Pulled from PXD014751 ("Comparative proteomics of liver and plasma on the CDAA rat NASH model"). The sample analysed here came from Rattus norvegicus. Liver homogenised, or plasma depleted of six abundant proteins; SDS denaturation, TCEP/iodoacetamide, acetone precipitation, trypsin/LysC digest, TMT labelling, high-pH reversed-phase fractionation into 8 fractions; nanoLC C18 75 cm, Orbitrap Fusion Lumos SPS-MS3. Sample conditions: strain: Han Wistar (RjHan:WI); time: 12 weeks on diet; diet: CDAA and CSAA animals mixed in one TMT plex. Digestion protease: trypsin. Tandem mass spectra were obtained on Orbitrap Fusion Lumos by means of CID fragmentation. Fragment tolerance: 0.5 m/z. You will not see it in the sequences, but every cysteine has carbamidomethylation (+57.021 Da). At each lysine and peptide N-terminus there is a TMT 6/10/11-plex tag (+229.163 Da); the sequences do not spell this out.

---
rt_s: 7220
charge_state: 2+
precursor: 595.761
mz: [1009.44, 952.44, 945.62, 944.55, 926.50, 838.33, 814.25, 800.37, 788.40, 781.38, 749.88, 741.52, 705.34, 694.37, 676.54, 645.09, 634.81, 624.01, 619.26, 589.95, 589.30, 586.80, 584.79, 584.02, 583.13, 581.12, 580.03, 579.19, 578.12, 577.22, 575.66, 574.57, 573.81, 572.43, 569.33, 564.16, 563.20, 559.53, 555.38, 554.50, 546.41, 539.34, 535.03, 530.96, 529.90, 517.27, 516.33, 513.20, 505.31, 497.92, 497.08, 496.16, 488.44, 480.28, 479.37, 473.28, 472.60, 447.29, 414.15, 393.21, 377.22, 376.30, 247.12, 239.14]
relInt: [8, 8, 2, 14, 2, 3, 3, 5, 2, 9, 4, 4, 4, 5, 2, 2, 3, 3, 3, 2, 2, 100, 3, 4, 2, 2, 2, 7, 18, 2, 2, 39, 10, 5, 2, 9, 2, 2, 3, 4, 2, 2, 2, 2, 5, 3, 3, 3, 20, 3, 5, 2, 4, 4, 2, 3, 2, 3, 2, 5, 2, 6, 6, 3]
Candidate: SFDDSGNGY
Confidence in the match: confident
Chemical formula: C48[13C]4H72N11[15N]O20; Calculated mass: 1189.5090 Da; Matched intensity: 35%; Species: Rattus norvegicus; Cleavage: one end was not made by the enzyme; Stretches of unproven order: S1-D4
Interpreted peaks: y2 = 239.14 | y4-NH3 = 393.21 | precursor-H2O++ = 586.80 | b4 = 694.37 | b5 = 781.38 | b6 = 838.33 | b7 = 952.44 | b8 = 1009.44